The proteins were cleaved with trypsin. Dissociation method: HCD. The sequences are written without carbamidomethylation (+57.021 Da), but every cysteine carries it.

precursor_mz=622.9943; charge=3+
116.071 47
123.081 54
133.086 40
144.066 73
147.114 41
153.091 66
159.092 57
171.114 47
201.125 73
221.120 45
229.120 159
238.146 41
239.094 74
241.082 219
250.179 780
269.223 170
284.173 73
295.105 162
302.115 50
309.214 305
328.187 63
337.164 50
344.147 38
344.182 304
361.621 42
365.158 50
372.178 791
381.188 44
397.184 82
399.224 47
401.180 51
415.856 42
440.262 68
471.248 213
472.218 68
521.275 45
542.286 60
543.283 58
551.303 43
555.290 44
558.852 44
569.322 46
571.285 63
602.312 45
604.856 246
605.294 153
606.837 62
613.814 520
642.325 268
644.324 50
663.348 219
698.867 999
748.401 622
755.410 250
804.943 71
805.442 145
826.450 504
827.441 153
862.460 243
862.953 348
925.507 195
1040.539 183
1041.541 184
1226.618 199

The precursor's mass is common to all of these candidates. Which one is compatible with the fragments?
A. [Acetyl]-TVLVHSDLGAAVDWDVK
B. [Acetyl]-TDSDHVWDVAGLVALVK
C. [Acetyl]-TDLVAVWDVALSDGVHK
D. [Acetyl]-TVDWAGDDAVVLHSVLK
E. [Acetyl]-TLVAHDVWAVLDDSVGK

The answer is C, [Acetyl]-TDLVAVWDVALSDGVHK. The number of matched b and y ions is 4 for A, 4 for B, 22 for C, 4 for D and 3 for E.

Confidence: 0.99
Peak annotations:
ion	m/z
a1	116.071
b1	144.066
y1	147.114
Imm-W	159.092
int VA	171.114
int LS	201.125
int DL	229.120
b2-H2O	241.082
y2	284.173
int WD	302.115
int DLV	328.187
a3	344.182
b3	372.178
int DLVA	399.224
int VWD	401.180
y4	440.262
b4	471.248
int AVWD	472.218
b5	542.286
y5	555.290
y11-NH3++	605.294
y11++	613.814
y6	642.325
y12++	663.348
y13++	698.867
y14++	748.401
y7	755.410
y15++	804.943
y8	826.450
b7	827.441
y16++	862.460
y9	925.507
y10	1040.539
b9	1041.541
y11	1226.618